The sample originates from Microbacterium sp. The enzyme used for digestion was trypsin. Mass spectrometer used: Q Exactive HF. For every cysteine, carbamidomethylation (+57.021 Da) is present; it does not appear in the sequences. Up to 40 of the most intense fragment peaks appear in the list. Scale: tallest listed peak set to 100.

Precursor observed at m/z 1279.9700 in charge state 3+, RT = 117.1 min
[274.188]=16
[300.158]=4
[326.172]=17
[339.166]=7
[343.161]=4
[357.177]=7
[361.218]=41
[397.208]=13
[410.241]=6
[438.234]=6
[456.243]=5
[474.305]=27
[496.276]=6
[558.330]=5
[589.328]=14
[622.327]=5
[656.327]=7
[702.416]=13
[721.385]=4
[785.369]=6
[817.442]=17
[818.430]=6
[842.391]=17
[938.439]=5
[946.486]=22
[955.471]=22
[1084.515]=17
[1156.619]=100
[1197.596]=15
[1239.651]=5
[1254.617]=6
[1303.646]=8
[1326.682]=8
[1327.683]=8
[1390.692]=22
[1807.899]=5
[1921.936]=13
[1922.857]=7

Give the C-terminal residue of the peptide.
Arginine [R].

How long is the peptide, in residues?
36 residues long.

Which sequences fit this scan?
ELNVEAEGIEIGPAPVEAVNSSELSM[Oxidation]PIEDLDLSVR
Confidence: secure

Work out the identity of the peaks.
274.188 is y2 | 361.218 is y3 | 474.305 is y4 | 589.328 is y5 | 702.416 is y6 | 817.442 is y7 | 946.486 is y8 | 1156.619 is y10 | 1303.646 is y11 | 1390.692 is y12 | 357.177 is b3 | 456.243 is b4 | 656.327 is b6 | 785.369 is b7 | 842.391 is b8 | 955.471 is b9 | 1084.515 is b10 | 1197.596 is b11 | 1254.617 is b12 | 1239.651 is y11-CH4SO | 1326.682 is y12-CH4SO | 339.166 is b3-H2O | 438.234 is b4-H2O | 938.439 is b9-NH3 | 300.158 is int. VEA | 326.172 is int. PVE | 343.161 is int. NVE | 397.208 is int. EIGP | 496.276 is int. PVEAV | 1327.683 is y12-CH4SO isotope

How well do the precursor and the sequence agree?
The m/z should be 1279.9699 in theory, so the error is +0.1 ppm.